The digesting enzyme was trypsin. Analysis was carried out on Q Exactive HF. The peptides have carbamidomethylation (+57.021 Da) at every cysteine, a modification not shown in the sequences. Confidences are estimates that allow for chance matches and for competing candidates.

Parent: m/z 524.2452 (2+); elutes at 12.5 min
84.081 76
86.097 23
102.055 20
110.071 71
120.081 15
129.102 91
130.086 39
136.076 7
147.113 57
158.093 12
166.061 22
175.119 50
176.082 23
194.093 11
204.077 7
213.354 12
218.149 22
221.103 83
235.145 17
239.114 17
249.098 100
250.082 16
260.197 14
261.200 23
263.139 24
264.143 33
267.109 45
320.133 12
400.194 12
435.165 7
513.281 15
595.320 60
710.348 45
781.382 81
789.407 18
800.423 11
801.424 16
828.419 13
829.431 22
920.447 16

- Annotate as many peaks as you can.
  102.055 (a1) | 110.071 (imm(H)) | 120.081 (imm(F)) | 158.093 (y1-NH3) | 175.119 (y1) | 239.114 (a2) | 249.098 (b2-H2O) | 267.109 (b2) | 320.133 (b3-H2O) | 435.165 (b4-H2O) | 595.320 (y5) | 710.348 (y6) | 781.382 (y7)

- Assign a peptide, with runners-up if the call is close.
  EHADTTAFR [near certain, 99%]

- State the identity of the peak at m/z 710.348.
  Identity of m/z 710.348: y6 - the last 6 residues (DTTAFR), charge 1+.

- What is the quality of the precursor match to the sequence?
  The deviation from the calculated m/z of 524.2463 is -2.2 ppm.

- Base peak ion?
  m/z 249.098 is b2-H2O: the first 2 residues (EH), charge 1+ after loss of water.